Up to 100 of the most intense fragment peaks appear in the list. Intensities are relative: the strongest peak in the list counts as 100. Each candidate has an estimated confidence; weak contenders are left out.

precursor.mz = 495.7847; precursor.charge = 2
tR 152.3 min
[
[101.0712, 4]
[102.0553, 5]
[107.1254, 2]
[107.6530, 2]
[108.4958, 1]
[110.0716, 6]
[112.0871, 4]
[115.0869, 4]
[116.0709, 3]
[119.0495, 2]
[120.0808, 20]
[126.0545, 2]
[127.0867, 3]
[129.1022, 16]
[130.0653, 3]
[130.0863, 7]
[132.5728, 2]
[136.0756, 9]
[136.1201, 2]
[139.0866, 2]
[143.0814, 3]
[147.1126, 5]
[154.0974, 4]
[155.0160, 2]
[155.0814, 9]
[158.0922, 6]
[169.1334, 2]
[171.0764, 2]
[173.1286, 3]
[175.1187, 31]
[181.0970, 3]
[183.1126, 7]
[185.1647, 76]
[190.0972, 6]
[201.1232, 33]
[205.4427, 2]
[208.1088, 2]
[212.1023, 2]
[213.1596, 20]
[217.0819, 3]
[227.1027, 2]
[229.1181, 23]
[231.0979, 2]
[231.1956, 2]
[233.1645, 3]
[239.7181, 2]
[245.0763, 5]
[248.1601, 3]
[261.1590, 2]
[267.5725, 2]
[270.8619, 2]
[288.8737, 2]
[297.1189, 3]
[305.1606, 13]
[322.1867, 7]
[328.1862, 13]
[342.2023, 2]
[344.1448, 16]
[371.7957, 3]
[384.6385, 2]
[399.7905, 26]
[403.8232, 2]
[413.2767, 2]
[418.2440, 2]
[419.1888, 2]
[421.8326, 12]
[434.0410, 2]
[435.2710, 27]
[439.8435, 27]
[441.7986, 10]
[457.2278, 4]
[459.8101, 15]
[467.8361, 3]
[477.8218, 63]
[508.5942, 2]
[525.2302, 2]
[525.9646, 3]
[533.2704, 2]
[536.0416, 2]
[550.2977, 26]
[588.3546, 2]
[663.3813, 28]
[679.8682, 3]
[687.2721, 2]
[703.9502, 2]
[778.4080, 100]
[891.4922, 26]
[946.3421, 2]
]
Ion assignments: 112.0871 -> immonium R-NH3; 120.0808 -> immonium F; 158.0922 -> y1-NH3; 175.1187 -> y1; 185.1647 -> a2; 201.1232 -> int. LD-CO; 213.1596 -> b2; 229.1181 -> int. LD; 233.1645 -> int. LF-CO; 261.1590 -> int. LF; 305.1606 -> y2-NH3; 322.1867 -> y2; 328.1862 -> b3; 342.2023 -> int. LDI; 344.1448 -> int. DID; 418.2440 -> y3-NH3; 435.2710 -> y3; 457.2278 -> int. LDID; 533.2704 -> y4-NH3; 550.2977 -> y4; 663.3813 -> y5; 778.4080 -> y6; 891.4922 -> y7
Proposed peptide: VLDIDLFR
Confidence in the match: 95%
PTMs: none
Error: +0.3 ppm
Intensity explained: 59%
Backbone bonds with an ion: 7 of 7
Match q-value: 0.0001
Source protein: serine--tRNA ligase (bma-sars-1, A0A0K0J7L3)
Residues: 2-9
Measured neutral mass: 989.555 Da
Residues the ladder does not order: none

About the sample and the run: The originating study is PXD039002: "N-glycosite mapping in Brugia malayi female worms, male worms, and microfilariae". Derived from Brugia malayi. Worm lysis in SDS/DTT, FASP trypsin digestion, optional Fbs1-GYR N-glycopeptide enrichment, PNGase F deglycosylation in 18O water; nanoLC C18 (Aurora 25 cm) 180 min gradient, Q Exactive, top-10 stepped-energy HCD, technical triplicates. The sample: material: whole worms; time: adult male; treatment: PNGase F deglycosylation in 18O water; extract: total tryptic peptides (no enrichment). Proteolysis: trypsin. These spectra were measured on Q Exactive.